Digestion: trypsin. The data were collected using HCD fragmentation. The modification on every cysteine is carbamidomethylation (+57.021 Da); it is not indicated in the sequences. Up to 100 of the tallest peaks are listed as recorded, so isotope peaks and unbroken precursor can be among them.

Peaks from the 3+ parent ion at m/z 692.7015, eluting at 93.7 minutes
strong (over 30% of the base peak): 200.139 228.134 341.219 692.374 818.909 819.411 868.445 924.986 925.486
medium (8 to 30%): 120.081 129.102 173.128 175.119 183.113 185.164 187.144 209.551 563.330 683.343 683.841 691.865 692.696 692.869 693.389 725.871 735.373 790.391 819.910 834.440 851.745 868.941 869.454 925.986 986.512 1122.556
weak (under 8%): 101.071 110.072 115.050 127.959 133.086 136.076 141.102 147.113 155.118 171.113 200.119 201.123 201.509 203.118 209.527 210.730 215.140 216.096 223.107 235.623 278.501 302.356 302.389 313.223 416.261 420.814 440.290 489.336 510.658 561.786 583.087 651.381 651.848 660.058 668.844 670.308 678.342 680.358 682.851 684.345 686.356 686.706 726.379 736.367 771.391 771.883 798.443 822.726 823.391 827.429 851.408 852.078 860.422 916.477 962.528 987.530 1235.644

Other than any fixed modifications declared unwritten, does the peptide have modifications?
The answer is no.

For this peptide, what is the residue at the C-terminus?
Arginine, written R.

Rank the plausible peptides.
NILVGENTLCKVGDFGLAR
P(correct): 0.99

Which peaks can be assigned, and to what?
120.081: imm F, 171.113: internal GL, 175.119: y1, 187.144: internal TL-CO, 200.119: y4-NH3(2+), 200.139: a2, 215.140: internal TL, 216.096: internal NT, 228.134: b2, 313.223: a3, 341.219: b3, 416.261: y4, 440.290: b4, 561.786: y10(2+), 563.330: y5, 668.844: y12(2+), 678.342: y6, 686.706: precursor-H2O(3+), 692.696: precursor(3+), 725.871: y13(2+), 726.379: y13(2+)+i, 735.373: y7, 790.391: y14(2+), 818.909: y15(2+), 819.411: y15(2+)+i, 819.910: y15(2+)+2i, 834.440: y8, 868.445: y16(2+), 868.941: y16(2+)+i, 916.477: y17-NH3(2+), 924.986: y17(2+), 925.486: y17(2+)+i, 925.986: y17(2+)+2i, 962.528: y9, 1122.556: y10, 1235.644: y11

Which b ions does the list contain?
b2, b3 and b4.

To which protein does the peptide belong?
Protein-tyrosine kinase 6 (PTK6, Q13882), residues 317 to 335.

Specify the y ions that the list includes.
y1, y4, y5, y6, y7, y8, y9, y10, y11, y12, y13, y14, y15, y16 and y17.

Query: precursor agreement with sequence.
The expected m/z is 692.7017, making the error -0.3 ppm.